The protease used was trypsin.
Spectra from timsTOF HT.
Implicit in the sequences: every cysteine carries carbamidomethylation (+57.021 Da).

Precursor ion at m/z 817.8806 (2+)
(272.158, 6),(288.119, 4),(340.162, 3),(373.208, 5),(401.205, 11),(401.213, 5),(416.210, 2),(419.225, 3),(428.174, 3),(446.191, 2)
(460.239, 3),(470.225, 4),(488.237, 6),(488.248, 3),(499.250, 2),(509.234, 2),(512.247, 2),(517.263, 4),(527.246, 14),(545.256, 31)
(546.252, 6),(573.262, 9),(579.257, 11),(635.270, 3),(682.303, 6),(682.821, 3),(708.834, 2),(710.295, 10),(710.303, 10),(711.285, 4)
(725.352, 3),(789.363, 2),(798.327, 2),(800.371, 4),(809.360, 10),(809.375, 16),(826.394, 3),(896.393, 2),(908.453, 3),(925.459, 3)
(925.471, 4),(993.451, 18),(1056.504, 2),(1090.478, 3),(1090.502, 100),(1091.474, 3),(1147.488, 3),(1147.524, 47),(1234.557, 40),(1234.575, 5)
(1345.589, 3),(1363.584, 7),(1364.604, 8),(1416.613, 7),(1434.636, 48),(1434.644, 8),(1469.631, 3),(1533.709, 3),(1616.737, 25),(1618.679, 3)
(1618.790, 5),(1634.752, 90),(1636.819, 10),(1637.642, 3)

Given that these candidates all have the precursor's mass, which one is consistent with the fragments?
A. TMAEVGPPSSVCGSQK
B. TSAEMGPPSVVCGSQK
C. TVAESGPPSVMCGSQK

TVAESGPPSVMCGSQK, candidate C.

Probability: 99%
Identified fragments: y4 = 419.23, y5 = 579.26, y6 = 710.30, y7 = 809.36, y8 = 896.39, y9 = 993.45, y10 = 1090.50, y11 = 1147.52, y12 = 1234.56, y13 = 1363.58, y13 2+ = 682.30, y14 = 1434.64, y15 = 1533.71, b3 = 272.16, b4 = 401.21, b5 = 488.24, b6 = 545.26, b9 = 826.39, b10 = 925.46, b11 = 1056.50, y4-H2O = 401.21, y13-H2O = 1345.59, y14-H2O = 1416.61, b5-H2O = 470.23, b6-H2O = 527.25, a4 = 373.21, a5 = 460.24, a6 = 517.26, parent = 1634.75, internal AES = 288.12